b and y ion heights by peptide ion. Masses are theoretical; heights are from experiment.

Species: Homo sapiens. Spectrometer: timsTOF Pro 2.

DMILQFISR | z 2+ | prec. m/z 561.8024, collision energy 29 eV
[
{247.075, 2413} b2
{360.159, 5747} b3
{473.243, 632} b4
{522.303, 4626} y4
{650.362, 10000} y5
{763.446, 6147} y6
{861.454, 1724} b7
{876.530, 2328} y7
]

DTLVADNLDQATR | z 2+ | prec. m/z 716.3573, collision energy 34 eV
[
{217.082, 10000} b2
{330.166, 7710} b3
{429.234, 9009} b4
{475.262, 3206} y4
{500.271, 1755} b5
{590.289, 6641} y5
{703.373, 4351} y6
{729.341, 7559} b7
{817.416, 7632} y7
{842.425, 5952} b8
{932.443, 4351} y8
{1003.480, 9082} y9
{1085.511, 5879} b10
{1102.549, 4426} y10
]

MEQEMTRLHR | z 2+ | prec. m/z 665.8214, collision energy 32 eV
[
{261.090, 4587} b2
{389.149, 2754} b3
{518.192, 10000} b4
{813.451, 7310} y6
{942.494, 5444} y7
{1070.552, 1582} y8
{1156.524, 2881} b9
]